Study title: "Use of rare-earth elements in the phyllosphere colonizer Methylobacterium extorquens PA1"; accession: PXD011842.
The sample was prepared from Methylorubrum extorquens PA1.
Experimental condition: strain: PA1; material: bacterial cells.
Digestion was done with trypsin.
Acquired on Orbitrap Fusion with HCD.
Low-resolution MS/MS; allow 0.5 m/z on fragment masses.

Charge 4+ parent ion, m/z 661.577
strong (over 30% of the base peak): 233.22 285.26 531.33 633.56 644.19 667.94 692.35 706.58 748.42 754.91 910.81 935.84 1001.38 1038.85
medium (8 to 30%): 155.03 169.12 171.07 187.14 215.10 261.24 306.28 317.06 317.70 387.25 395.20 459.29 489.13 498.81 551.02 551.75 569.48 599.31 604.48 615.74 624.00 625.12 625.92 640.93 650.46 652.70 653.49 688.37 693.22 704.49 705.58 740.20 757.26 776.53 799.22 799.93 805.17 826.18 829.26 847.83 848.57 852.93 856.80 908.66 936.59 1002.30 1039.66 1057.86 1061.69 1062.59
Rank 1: APTLFIMGANDHNAPGKGFAPTEMR
Confidence: 90%
Mods: none
Theoretical neutral mass: 2642.2734 Da
Explained intensity: 18%
Bonds covered: 8 of 24
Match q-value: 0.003
Neutral mass: 2642.279 Da
Annotated peaks: [(169.12, "b(2)"), (306.28, "y(2)"), (633.56, "y(5)"), (667.94, "y(19)+++"), (688.37, "y(13)++"), (704.49, "y(6)"), (705.58, "y(20)+++"), (935.84, "y(18)++"), (1001.38, "y(19)++"), (1057.86, "y(20)++")]